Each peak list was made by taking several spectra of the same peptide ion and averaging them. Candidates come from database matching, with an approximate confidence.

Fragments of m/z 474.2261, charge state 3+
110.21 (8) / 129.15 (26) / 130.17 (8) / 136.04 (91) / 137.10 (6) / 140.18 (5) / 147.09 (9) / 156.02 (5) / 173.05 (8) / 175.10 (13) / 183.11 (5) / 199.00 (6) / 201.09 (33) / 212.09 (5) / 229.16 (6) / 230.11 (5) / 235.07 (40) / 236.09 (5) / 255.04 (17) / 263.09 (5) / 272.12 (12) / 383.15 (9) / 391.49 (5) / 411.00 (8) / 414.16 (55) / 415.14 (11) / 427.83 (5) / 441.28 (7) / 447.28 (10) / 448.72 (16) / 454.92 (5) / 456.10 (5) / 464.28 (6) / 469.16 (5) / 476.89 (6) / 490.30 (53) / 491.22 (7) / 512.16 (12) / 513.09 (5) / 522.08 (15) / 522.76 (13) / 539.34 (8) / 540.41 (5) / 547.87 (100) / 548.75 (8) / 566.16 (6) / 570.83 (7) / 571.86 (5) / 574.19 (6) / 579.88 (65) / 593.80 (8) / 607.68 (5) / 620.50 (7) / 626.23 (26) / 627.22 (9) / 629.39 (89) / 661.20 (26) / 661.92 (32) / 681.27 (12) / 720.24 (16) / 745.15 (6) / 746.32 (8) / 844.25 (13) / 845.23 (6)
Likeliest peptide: VYDM[Oxidation]NRPDAAPR
Conf.: 0.99
Lower-ranked matches: none
Mods: oxidation on M4 | Theoretical neutral mass: 1419.6565 Da | Bonds covered: 8 of 11
Explained peaks: 136.04: imm Y, 579.88: y10++, 414.16: y4, 235.07: a2, 661.20: y11++, 626.23: y6, 255.04: y2-NH3, 448.72: y8++, 522.08: y9++, 175.10: y1, 272.12: y2, 512.16: y5-NH3, 415.14: y4 iso1, 627.22: y6 iso1, 263.09: b2, 513.09: y5-NH3 iso1

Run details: Source species: Zea mays. Fragmentation by HCD. MS2 resolution: low (0.5 m/z tolerance).